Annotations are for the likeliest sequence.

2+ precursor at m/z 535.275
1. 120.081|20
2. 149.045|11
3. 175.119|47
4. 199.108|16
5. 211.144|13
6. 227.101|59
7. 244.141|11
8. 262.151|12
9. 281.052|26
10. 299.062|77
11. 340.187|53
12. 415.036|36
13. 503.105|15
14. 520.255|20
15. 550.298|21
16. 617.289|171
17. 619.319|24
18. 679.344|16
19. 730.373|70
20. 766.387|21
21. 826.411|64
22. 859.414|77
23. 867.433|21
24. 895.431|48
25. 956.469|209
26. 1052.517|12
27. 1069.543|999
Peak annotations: 120.081: imm. F | 175.119: y1 | 244.141: b2 | 520.255: b4 | 550.298: y4 | 619.319: b5 | 679.344: y5 | 766.387: b6 | 826.411: y6 | 867.433: a7 | 895.431: b7 | 1069.543: prec
Assignment: SRFEVFER [high]
PTMs: none; Calculated monoisotopic mass: 1068.5352 Da; Protein's organism: Trichoplusia ni; Observed mass: 1068.535 Da; Stretches of unproven order: S1-R2

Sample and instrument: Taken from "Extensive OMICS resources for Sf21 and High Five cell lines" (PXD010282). Species listed for the study: Spodoptera frugiperda and Trichoplusia ni. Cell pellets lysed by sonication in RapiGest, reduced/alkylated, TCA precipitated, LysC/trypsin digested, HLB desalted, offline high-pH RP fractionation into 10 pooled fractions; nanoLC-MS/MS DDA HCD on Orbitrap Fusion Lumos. Sample details: strain: High Five; material: cells; extract: tryptic peptides, high pH reversed-phase prefractionated; method: MaxQuant Andromeda peak list, HCD FTMS. Digestion was done with trypsin. Fragment m/z values are singly charged equivalents where a charge could be assigned, and as recorded otherwise.